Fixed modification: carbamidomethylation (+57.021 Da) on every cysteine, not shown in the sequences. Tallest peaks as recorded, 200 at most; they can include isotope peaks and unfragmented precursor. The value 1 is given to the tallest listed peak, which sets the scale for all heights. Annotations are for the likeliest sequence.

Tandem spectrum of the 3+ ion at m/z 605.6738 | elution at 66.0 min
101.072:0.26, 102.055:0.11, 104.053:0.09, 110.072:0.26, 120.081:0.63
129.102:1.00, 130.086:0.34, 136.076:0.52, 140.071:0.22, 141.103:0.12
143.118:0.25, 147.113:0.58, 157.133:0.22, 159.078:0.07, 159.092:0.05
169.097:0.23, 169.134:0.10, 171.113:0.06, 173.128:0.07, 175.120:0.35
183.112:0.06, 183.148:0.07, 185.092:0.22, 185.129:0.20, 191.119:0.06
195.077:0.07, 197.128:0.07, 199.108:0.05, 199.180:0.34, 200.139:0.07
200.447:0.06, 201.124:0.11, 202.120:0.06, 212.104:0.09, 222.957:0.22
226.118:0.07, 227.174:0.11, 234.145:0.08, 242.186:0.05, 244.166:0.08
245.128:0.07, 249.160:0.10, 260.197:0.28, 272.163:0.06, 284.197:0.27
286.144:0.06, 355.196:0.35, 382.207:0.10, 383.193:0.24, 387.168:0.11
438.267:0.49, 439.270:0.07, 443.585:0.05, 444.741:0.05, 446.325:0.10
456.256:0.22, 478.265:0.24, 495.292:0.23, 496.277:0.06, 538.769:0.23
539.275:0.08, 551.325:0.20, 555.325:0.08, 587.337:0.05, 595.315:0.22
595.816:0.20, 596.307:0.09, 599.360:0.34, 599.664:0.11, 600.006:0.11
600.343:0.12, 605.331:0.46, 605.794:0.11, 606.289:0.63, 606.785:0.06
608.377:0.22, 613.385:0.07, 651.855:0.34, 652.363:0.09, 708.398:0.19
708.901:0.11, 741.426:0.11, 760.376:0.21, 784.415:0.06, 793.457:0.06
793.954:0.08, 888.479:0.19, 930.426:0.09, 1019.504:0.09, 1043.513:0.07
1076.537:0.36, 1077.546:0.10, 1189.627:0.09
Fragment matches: y1 +K 147.113, y2 +L 260.197, y6 760.376, y7 +K 888.479, y7^2 444.741, y8 +M 1019.504, y9 +G 1076.537, y9^2 538.769, y10 +L 1189.627, y10^2 595.315, y11^2 +L 651.855, y12^2 +L 708.398, y14^2 +GL 793.457, y1-H2O 129.102, y1-NH3 130.086, y2-H2O 242.186, b2-H2O 212.104, b4-H2O 382.207, b4-NH3 383.193, b5-H2O 495.292, b5-NH3 496.277, b6-H2O 608.377, a1 101.072, a2 202.120, precursor-H2O^3 599.664, precursor-NH3^3 600.006, internal GLL 284.197, immonium E 102.055, immonium M 104.053, y9^2 isotope 539.275, y10^2 isotope 595.816, precursor-NH3^3 isotope 600.343, y11^2 isotope 652.363, y12^2 isotope 708.901, y14^2 isotope 793.954, y9 isotope 1077.546
Peptide: QTGLLLLGMKENQELK 99%
Elemental formula: C79H139N21O25S | Mass error: +1.3 ppm | Bonds covered: 10 of 15 | Precursor neutral mass: 1814.000 Da | Stretches of unproven order: Q1-T2, G3-L4, E11-E14

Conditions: The sample under study is from Homo sapiens. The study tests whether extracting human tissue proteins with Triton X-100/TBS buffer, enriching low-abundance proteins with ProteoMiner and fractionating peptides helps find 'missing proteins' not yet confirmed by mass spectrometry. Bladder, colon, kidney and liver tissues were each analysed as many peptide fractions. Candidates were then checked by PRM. Digestion enzyme: trypsin. Ion dissociation was performed by HCD.